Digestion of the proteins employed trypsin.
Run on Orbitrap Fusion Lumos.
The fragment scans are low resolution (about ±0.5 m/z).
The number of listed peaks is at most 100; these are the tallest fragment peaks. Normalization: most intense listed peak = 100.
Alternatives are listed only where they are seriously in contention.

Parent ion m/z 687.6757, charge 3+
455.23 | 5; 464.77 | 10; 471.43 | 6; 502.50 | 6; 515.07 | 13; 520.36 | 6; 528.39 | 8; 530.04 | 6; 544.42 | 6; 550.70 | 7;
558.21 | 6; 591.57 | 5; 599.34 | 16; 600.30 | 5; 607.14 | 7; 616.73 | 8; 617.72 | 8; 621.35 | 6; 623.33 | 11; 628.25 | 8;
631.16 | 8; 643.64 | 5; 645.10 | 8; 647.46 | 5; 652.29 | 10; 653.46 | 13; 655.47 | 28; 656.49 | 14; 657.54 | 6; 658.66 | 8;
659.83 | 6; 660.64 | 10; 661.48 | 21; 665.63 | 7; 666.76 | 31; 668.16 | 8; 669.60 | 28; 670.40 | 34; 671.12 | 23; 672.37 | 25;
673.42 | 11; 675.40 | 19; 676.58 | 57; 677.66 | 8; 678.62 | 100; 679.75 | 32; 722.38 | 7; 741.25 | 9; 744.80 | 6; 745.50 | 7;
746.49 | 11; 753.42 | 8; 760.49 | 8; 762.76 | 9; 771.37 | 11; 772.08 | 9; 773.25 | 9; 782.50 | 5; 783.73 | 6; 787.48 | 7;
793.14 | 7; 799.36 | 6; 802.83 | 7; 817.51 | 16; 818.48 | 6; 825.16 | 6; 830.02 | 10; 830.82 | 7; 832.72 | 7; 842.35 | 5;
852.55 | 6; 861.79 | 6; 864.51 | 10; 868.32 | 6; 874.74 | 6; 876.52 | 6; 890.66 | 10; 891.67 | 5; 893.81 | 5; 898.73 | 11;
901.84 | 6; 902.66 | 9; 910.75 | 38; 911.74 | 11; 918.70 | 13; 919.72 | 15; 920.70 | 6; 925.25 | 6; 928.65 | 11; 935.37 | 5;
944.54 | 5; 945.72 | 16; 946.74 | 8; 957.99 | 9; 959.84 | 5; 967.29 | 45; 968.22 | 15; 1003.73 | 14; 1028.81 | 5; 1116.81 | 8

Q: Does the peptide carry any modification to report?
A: Yep: oxidation on M13.

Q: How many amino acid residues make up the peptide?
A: 18 residues long.

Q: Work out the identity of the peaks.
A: 599.34: y(5); 746.49: y(6); 817.51: y(7); 945.72: y(8); 771.37: y(14)^2; 910.75: y(16)^2; 967.29: y(17)^2; 520.36: b(4); 591.57: b(5); 890.66: b(8); 1003.73: b(9); 1116.81: b(10); 623.33: b(11)^2; 658.66: b(12)^2; 600.30: y(5)+i; 818.48: y(7)+i; 891.67: b(8)+i; 946.74: y(8)+i

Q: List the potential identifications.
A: {"KLYDAGNQLIQAM(ox)GEEHK": "99%"}

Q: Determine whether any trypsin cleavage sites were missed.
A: 1 missed, following K1.